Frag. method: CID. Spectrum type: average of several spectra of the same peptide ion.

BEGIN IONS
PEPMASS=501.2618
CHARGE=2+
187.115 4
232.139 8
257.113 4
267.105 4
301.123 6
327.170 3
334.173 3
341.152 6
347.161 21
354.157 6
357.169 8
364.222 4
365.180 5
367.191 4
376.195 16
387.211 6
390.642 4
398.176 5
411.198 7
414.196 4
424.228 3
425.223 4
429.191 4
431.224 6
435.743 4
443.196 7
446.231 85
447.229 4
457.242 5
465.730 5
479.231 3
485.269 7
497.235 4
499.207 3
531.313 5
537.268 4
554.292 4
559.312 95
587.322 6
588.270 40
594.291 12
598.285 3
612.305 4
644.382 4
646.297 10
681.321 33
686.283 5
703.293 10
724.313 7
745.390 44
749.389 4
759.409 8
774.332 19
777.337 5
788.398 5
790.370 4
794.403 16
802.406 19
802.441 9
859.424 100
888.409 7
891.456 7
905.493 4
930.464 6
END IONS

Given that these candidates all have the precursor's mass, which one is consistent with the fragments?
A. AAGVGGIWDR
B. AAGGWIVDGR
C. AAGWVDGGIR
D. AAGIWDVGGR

The peptide is AAGGWIVDGR (B). Number of matched b and y ions: 4 for A, 10 for B, 5 for C and 5 for D.

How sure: firm, 99%
What each peak is: y2 (232.139); internal GGW (301.123); y3 (347.161); b5 (443.196); y4 (446.231); y4+i (447.229); y9^2 (465.730); y5 (559.312); y6 (745.390); y7 (802.406); y8 (859.424); y9 (930.464)